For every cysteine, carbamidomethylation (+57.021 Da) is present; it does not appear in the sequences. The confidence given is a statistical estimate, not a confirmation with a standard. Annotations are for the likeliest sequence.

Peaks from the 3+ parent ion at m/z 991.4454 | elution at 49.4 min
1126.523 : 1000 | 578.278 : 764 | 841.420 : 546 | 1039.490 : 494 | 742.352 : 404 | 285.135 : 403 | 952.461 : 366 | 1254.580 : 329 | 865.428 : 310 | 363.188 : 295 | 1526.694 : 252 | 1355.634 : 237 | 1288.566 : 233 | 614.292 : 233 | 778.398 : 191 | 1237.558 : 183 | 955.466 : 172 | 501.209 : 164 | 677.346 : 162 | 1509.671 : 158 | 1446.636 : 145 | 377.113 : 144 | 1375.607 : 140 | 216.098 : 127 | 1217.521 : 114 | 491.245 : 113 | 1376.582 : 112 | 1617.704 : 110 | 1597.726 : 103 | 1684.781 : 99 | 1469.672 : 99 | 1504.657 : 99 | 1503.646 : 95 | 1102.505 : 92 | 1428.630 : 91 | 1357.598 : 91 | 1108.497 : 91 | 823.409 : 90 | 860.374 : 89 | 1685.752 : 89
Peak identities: {"363.19": "y(3)", "491.25": "y(4)", "578.28": "y(5)", "677.35": "y(6)", "778.40": "y(7)", "865.43": "y(8)", "952.46": "y(9)", "1039.49": "y(10)", "1126.52": "y(11)", "1254.58": "y(12)", "1355.63": "y(13)", "1469.67": "y(14)", "1526.69": "y(15)", "1597.73": "y(16)", "1684.78": "y(17)", "285.14": "b(2)", "501.21": "b(4)", "614.29": "b(5)", "742.35": "b(6)", "841.42": "b(7)", "955.47": "b(8)", "1102.51": "b(9)", "1217.52": "b(10)", "1288.57": "b(11)", "1375.61": "b(12)", "1446.64": "b(13)", "1503.65": "b(14)", "1617.70": "b(15)", "1237.56": "y(12)-NH3", "1509.67": "y(15)-NH3", "823.41": "b(7)-H2O", "1357.60": "b(12)-H2O", "1428.63": "b(13)-H2O", "216.10": "int(NT)", "377.11": "int(NM(ox)D)", "1504.66": "b(14) 13C"}
Best match: FHTDIQVNM(ox)DASAGNTQSSSSTVSQSEK, 99%
Chemical formula: C119H190N36O51S; Precursor mass error: +1.4 ppm; Intensity explained: 96%; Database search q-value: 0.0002; Protein: CAHS16 (RvY_18645-1, A0A1D1W6J1); Taxon: Ramazzottius varieornatus

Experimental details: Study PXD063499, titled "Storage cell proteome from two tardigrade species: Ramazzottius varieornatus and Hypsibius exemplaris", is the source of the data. Species in the dataset: Ramazzottius varieornatus and Hypsibius exemplaris. Conditions of this sample: material: storage cells; treatment: starved 48 h. Digestion protease: trypsin. The mass spectrometer used was Orbitrap Exploris 480, with HCD as the fragmentation method.